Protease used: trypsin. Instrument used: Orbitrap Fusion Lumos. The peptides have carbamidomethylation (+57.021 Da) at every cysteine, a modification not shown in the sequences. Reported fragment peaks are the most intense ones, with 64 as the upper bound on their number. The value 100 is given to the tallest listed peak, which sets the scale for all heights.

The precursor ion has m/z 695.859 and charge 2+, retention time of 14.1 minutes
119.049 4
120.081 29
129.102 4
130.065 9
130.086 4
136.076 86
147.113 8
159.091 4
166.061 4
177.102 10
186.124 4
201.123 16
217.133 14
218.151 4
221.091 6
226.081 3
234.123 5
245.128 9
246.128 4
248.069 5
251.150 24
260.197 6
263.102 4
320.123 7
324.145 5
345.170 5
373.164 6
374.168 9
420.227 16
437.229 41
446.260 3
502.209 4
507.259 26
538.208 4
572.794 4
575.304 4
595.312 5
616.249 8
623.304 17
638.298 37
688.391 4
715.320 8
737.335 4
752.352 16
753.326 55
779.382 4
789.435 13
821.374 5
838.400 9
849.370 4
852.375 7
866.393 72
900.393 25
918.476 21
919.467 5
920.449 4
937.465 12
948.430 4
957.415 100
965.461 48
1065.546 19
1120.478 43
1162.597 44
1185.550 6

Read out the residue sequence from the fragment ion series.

From precursor m/z 695.859 and charge 2+, the neutral mass comes to 1389.703 Da.

Series: y; read from: C-terminus; start: water plus a proton (19.018):
y1 147.113: +128.095 = K
y2 218.151: +71.038 = A
y4 446.260: +228.109 = maybe D + L/I, or E + V, or M + P; order not shown
y5 575.304: +129.044 = E
y6 688.391: +113.087 = L/I
y7 789.435: +101.044 = T
y8 918.476: +129.041 = E
y9 1065.546: +147.070 = F
y10 1162.597: +97.051 = P
Remaining mass between the last y ion and MH+: 228.11 = maybe D + L/I, or E + V; order not shown

So far the sequence reads [228.11 Da]PFETLE[228.109 Da]AK, with masses in place of the unread parts. I and L are not distinguished.

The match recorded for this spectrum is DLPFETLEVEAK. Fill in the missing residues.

228.11 = DL (calculated 228.111)
228.109 = VE (calculated 228.111)
The peptide's calculated mass is 1389.703 Da.

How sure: almost certain
Peak annotations:
ion	m/z
y10+	1162.60
F immonium	120.08
y8+	918.48
y9+	1065.55
a2+	201.12
y7+	789.44
y1+	147.11
y1-H2O+	129.10
y6+	688.39
y5+	575.30
y2+	218.15
y1-NH3+	130.09
y10-H2O++	572.79
y4+	446.26